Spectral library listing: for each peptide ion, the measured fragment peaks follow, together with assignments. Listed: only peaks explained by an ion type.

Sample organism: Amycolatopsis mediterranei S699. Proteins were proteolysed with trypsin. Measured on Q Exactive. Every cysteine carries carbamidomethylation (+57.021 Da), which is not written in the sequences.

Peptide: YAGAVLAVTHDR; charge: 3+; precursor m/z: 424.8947
101.071,3 = internal AG-CO;
110.071,4 = Imm-H;
129.066,4 = internal AG;
136.076,100 = Imm-Y;
143.118,5 = internal AV-CO;
157.133,3 = internal LA-CO;
171.113,2 = internal AV;
175.119,15 = y1+;
185.128,3 = internal LA;
185.165,5 = internal VL-CO;
200.103,12 = internal AGA;
207.113,37 = a2+;
213.160,4 = internal VL;
214.106,1 = y3++;
228.134,17 = internal GAV;
235.107,8 = b2+;
239.114,2 = internal TH;
264.629,3 = y4++;
284.199,2 = internal AVL;
290.145,3 = y2+;
292.129,4 = b3+;
299.171,7 = internal AGAV;
314.162,2 = y5++;
341.217,3 = internal GAVL;
349.682,4 = y6++;
363.166,2 = b4+;
406.224,5 = y7++;
410.177,1 = y3-NH3+;
427.204,7 = y3+;
511.227,2 = y4-NH3+;
519.789,2 = y10++;
528.252,25 = y4+;
555.308,1 = y11++;
627.320,22 = y5+;
680.347,1 = y6-H2O+;
681.332,3 = y6-NH3+;
698.357,43 = y6+;
794.418,1 = y7-NH3+;
811.441,26 = y7+;
910.512,3 = y8+
Confidence: 99%

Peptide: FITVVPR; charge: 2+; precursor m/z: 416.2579
70.066,8 = Imm-P;
72.081,9 = Imm-V;
74.061,2 = Imm-T;
86.097,65 = Imm-L/I;
120.081,59 = Imm-F;
158.092,2 = y1-NH3+;
173.128,13 = internal TV-CO;
175.118,10 = y1+;
187.144,2 = internal IT-CO;
197.128,1 = internal VP;
201.123,11 = internal TV;
215.140,1 = internal IT;
233.164,70 = a2+;
255.144,14 = y2-NH3+;
261.160,9 = b2+;
272.171,12 = y2+;
333.717,2 = y6-H2O++;
354.214,2 = y3-NH3+;
371.239,15 = y3+;
407.252,2 = prec-H2O++;
470.308,16 = y4+;
571.355,100 = y5+;
684.434,5 = y6+
Confidence: 99%